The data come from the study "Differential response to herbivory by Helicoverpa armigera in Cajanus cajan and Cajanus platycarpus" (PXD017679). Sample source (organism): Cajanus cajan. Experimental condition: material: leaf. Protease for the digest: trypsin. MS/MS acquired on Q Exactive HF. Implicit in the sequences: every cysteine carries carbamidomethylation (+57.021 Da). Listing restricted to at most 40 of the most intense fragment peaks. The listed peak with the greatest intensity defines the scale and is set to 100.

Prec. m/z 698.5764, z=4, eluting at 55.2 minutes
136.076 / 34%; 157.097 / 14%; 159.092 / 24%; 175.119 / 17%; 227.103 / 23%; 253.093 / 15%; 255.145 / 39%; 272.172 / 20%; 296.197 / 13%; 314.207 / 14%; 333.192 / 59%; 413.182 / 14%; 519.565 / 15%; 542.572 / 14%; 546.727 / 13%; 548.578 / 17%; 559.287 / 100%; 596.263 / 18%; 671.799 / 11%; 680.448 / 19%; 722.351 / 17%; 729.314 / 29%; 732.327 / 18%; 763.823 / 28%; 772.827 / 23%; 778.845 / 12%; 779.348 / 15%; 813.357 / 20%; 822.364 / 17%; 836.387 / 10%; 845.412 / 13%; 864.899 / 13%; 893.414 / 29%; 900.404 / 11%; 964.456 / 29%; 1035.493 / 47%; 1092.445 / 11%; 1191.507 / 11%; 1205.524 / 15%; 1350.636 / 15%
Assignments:
333.192,y_2
559.287,y_4
722.351,y_5
836.387,y_6
893.414,y_7
964.456,y_8
1035.493,y_9
1350.636,y_12
157.097,b_2
1191.507,b_12
596.263,b_12++
778.845,b_15++
519.565,b_15+++
822.364,b_16++
548.578,b_16+++
813.357,b_16-H2O++
227.103,int(PE)
253.093,int(HD)
413.182,int(PEW)
136.076,Y immonium
159.092,W immonium
779.348,b_15++ iso1
First choice: VGGSNHSHATQDLHDSIAAGNYPEWK
ID confidence: highly likely, 90%
Not ruled out: none
Formula: C120H175N37O41 | Share of listed intensity explained: 63% | Bond coverage: 12 of 25 | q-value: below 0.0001 | Protein: Catalase (KK1_030561, A0A151RZ96) | Protein's organism: Cajanus cajan